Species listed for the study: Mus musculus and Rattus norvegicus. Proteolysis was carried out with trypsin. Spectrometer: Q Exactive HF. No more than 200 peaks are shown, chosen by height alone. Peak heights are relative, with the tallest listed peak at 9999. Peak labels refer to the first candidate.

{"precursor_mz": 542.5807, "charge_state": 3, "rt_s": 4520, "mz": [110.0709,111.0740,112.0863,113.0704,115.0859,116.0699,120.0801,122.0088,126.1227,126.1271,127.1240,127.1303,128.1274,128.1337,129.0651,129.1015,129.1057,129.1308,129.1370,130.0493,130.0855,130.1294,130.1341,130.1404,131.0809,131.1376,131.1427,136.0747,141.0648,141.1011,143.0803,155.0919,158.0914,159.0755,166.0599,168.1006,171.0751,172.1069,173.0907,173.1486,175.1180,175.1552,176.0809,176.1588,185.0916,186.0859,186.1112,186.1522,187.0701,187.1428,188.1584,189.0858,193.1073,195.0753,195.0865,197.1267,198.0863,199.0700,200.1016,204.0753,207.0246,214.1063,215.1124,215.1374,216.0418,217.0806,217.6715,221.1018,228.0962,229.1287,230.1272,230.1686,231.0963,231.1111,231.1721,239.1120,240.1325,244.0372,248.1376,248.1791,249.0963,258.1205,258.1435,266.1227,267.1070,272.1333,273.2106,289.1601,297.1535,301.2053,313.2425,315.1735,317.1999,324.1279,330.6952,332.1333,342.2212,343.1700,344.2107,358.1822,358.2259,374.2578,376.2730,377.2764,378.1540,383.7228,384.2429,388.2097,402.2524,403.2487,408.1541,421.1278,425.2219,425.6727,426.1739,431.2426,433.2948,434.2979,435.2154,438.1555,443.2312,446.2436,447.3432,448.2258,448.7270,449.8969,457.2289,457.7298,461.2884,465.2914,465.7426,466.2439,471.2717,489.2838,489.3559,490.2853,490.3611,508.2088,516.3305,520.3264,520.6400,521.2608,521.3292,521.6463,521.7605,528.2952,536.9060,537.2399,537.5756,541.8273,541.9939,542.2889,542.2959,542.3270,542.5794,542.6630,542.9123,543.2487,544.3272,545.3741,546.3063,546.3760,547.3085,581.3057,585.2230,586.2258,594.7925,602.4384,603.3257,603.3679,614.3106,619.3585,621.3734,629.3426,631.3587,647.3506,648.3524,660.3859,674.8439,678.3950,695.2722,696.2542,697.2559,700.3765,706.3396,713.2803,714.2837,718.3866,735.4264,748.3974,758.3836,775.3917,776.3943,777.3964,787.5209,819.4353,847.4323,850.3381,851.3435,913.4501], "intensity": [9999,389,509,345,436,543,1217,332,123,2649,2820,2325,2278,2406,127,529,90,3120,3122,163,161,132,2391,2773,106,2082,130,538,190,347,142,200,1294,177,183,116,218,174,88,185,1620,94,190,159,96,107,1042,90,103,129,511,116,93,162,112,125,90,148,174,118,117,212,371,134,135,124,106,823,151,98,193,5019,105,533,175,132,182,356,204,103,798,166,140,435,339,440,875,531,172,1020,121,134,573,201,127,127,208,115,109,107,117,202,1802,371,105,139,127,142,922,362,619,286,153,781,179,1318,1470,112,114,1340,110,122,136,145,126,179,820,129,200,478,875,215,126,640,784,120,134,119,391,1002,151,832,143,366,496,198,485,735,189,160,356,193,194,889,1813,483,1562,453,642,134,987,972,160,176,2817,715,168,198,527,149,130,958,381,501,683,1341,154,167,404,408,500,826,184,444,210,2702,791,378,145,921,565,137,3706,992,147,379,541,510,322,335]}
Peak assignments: 175.12 [y1] | 289.16 [y3] | 438.16 [y4] | 585.22 [y5] | 713.28 [y6] | 850.34 [y7] | 425.67 [y7++] | 301.21 [b1] | 402.25 [b2] | 489.28 [b3] | 546.31 [b4] | 647.35 [b5] | 776.39 [b6] | 913.45 [b7] | 457.23 [b7++] | 521.26 [b8++] | 594.79 [b9++] | 158.09 [y1-NH3] | 215.11 [y2-NH3] | 272.13 [y3-NH3] | 421.13 [y4-NH3] | 696.25 [y6-NH3] | 384.24 [b2-H2O] | 471.27 [b3-H2O] | 528.30 [b4-H2O] | 629.34 [b5-H2O] | 758.38 [b6-H2O] | 448.23 [b7-H2O++] | 273.21 [a1] | 374.26 [a2] | 461.29 [a3] | 619.36 [a5] | 748.40 [a6] | 536.91 [precursor-NH3+++] | 542.58 [precursor+++] | 131.08 [internal GT-CO] | 141.06 [internal GT-H2O] | 159.08 [internal GT] | 171.08 [internal TS-H2O] | 189.09 [internal TS] | 207.02 [internal C[+45.9877]G] | 231.10 [internal TE] | 239.11 [internal EH-CO] | 249.10 [internal EH-H2O] | 266.12 [internal HQ] | 267.11 [internal EH] | 110.07 [imm. H] | 112.09 [imm. R-NH3] | 120.08 [imm. F] | 230.17 [intact tag] | 126.12 [reporter] | 126.13 [reporter] | 127.12 [reporter] | 127.13 [reporter] | 128.13 [reporter] | 128.13 [reporter] | 129.13 [reporter] | 129.14 [reporter] | 130.13 [reporter] | 130.13 [reporter] | 130.14 [reporter] | 131.14 [reporter] | 131.14 [reporter] | 111.07 [imm. H 13C] | 231.17 [intact tag 13C] | 426.17 [y7++ 13C] | 448.73 [b7-H2O++ 13C] | 457.73 [b7++ 13C] | 490.29 [b3 13C] | 521.76 [b8++ 13C] | 537.24 [precursor-NH3+++ 13C] | 537.58 [precursor-NH3+++ 13C2] | 542.91 [precursor+++ 13C] | 543.25 [precursor+++ 13C2] | 547.31 [b4 13C] | 586.23 [y5 13C] | 648.35 [b5 13C] | 697.26 [y6-NH3 13C] | 714.28 [y6 13C] | 777.40 [b6 13C] | 851.34 [y7 13C]
Peptide call: [+229.1629]-ATSGTEHQFC[+45.9877]GGR
Certainty: secure, 99%
Chemical formula: C63[13C]4H105N20[15N]O22S2 | Share of listed intensity explained: 70% | Measured neutral mass: 1624.720 Da | Order not shown by the fragments: none